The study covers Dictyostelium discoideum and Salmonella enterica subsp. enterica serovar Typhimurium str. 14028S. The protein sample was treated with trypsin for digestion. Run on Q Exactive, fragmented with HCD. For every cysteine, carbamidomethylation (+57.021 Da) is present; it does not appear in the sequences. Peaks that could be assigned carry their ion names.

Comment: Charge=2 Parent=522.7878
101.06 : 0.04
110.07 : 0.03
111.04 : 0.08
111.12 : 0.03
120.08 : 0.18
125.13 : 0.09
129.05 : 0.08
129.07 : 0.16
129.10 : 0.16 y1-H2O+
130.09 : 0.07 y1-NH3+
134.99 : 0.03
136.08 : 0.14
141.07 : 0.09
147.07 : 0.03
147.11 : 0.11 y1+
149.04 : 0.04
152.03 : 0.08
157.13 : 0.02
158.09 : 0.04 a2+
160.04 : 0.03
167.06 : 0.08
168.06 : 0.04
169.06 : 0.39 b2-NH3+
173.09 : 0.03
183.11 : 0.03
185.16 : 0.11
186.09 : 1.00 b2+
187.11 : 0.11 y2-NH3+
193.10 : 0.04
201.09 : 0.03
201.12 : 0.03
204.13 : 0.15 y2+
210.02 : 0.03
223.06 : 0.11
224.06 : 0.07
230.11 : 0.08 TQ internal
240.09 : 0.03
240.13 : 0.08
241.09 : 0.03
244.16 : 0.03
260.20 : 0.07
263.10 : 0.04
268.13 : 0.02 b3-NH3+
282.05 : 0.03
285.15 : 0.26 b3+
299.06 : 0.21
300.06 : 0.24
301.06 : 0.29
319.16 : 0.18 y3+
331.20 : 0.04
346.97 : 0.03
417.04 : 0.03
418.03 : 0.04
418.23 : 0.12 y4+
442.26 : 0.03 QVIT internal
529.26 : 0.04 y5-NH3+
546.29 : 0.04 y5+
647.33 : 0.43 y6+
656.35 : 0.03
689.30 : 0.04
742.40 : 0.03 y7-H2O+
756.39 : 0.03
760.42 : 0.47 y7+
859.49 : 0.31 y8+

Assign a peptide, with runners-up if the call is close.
{"GQVITQVDGK": "99%"}

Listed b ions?
b2 and b3.

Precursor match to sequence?
The error is -0.1 ppm relative to the theoretical m/z of 522.7878.